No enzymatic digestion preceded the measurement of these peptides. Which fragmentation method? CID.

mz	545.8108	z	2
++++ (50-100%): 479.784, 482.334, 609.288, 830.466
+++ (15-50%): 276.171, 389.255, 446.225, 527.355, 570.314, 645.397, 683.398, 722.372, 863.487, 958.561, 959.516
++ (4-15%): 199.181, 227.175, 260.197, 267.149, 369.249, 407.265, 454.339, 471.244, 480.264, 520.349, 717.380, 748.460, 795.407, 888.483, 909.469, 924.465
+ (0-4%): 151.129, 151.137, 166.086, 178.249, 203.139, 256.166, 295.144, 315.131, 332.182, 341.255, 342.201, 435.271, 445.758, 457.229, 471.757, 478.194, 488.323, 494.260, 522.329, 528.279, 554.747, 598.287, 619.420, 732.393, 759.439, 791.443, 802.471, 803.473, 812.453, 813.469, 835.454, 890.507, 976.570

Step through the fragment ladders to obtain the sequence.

Charge 2+ and m/z 545.8108 put the neutral mass of the precursor at 1089.607 Da.

y ions, from the C-terminus, starting at water plus a proton (19.018):
y2 203.139: +184.121 = a gap that may be A + L/I (this step gives no order)
y3 332.182: +129.043 = E
y4 446.225: +114.043 = N
y5 609.288: +163.063 = Y
y6 722.372: +113.084 = L/I
y7 835.454: +113.082 = L/I
Last y ion to whole peptide (MH+): 255.16 = a gap that may be R + V (this step gives no order)

The b ladder begins at 1.007 (a proton) and is read from the N-terminus:
b ion 256.166: +255.159 = a gap that may be R + V (this step gives no order)
b ion 369.249: +113.083 = L/I
b ion 482.334: +113.085 = L/I
b ion 645.397: +163.063 = Y
b ion 759.439: +114.042 = N
b ion 888.483: +129.044 = E
b ion 959.516: +71.033 = A
(MH+ - H2O) less the final b ion: 113.09 = L/I

Together the steps give {255.159}LLYNEAL, with each open stretch written as its mass. L = Leu or Ile.

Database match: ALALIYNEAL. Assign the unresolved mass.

255.159 = ALA (calculated 255.158)
The peptide's calculated mass is 1089.607 Da.

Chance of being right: 0.99
Fragment annotation:
203.139,y2
332.182,y3
446.225,y4
609.288,y5
722.372,y6
835.454,y7
256.166,b3
369.249,b4
482.334,b5
645.397,b6
759.439,b7
888.483,b8
959.516,b9
341.255,a4
454.339,a5
315.131,NEA internal
478.194,YNEA internal
Likely also present: ILDEVIFKL, 2+, precursor 545.33. Ions: b2 227.175, y2 260.197, b3 342.201, y3 407.265, b4 471.244, y4 520.349, b5 570.314, y5 619.420, b6 683.398, y6 748.460, b7 830.466, y7 863.487, b8 958.561, y8 976.570